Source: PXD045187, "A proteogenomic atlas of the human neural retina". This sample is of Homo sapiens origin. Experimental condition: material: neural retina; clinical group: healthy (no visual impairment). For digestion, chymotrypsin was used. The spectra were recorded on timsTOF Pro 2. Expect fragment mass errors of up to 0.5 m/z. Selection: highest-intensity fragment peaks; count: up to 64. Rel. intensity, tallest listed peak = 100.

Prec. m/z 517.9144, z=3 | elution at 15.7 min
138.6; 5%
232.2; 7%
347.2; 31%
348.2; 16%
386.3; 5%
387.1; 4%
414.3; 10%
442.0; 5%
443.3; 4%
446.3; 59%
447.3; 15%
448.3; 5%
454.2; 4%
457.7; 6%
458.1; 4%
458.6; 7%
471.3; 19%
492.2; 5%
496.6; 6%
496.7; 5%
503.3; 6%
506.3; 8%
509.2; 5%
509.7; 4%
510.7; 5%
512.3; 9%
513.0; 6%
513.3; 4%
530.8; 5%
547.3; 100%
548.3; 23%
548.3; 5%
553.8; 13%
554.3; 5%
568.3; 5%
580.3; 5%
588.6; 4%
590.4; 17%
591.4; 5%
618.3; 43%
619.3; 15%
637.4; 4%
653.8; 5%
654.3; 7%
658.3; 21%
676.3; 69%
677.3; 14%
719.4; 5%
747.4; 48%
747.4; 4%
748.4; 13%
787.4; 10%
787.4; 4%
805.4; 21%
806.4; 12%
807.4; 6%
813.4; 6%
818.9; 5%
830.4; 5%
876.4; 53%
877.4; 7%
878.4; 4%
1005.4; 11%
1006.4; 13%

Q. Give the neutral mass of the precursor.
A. Applying (m/z − 1.00728) × 3 yields 1550.721 Da.

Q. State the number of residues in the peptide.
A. 14 residues long.

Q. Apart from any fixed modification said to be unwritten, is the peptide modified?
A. No reportable modification.

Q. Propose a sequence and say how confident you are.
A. KVGEGFEEETVDGR (confidence 0.99)

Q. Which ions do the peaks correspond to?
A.
| m/z | ion |
|---|---|
| 232.2 | y(2) |
| 347.2 | y(3) |
| 386.3 | a(4) |
| 414.3 | b(4) |
| 443.3 | a(5) |
| 446.3 | y(4) |
| 447.3 | y(4) M+1 |
| 454.2 | b(5)-17 |
| 471.3 | b(5) |
| 503.3 | b(9)(2+) |
| 512.3 | p-18(3+) |
| 547.3 | y(5) |
| 548.3 | y(5) M+1 |
| 553.8 | b(10)(2+) |
| 590.4 | a(6) |
| 618.3 | b(6) |
| 619.3 | b(6) M+1 |
| 658.3 | y(6)-18 |
| 676.3 | y(6) |
| 677.3 | y(6) M+1 |
| 747.4 | b(7) |
| 787.4 | y(7)-18 |
| 805.4 | y(7) |
| 806.4 | y(7) M+1 |
| 876.4 | b(8) |
| 877.4 | b(8) M+1 |
| 1005.4 | b(9) |

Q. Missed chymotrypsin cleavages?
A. 1, namely after F6.

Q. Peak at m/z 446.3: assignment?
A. The peak at m/z 446.3 is y(4): the last 4 residues (VDGR), charge 1+.